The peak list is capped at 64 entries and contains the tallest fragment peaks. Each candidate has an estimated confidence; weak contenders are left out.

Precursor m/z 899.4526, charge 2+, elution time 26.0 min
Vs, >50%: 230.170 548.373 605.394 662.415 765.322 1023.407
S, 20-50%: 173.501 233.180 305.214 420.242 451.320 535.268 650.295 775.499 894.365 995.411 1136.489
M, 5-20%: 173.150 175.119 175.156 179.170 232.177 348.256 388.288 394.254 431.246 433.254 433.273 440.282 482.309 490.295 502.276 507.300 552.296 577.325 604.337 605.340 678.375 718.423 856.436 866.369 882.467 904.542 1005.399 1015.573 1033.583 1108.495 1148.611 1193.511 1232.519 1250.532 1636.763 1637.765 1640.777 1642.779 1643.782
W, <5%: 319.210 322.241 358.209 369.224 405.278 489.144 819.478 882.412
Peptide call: (tmtpro)-DDDDEEIGGPK(tmtpro) 99%
Molecular formula: C63[13C]14H122N14[15N]4O30
Calculated monoisotopic mass: 1796.8925 Da
Precursor mass error: -1.0 ppm
Intensity explained: 66%
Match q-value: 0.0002
From protein: N(alpha)-acetyltransferase 15, NatA auxiliary subunit (Naa15, D3ZD89)
Location: 629-639
Residues the ladder does not order: none
Ions assigned: 451.32 y1; 548.37 y2; 605.39 y3; 662.42 y4; 775.50 y5; 904.54 y6; 1033.58 y7; 1148.61 y8; 420.24 b1; 535.27 b2; 650.30 b3; 765.32 b4; 894.37 b5; 1023.41 b6; 1136.49 b7; 1193.51 b8; 1250.53 b9; 1015.57 y7-H2O; 1005.40 b6-H2O; 1232.52 b9-H2O; 866.37 a5; 995.41 a6; 1108.50 a7; 489.14 int. DDEE; 305.21 whole tag

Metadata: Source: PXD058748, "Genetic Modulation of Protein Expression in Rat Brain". Sample: Rattus norvegicus. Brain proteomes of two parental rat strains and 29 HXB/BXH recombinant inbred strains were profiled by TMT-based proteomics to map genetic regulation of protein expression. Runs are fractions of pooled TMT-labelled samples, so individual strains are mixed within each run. Conditions of this sample: material: whole brain. The digest was prepared with trypsin. These are HCD spectra acquired on Orbitrap Fusion.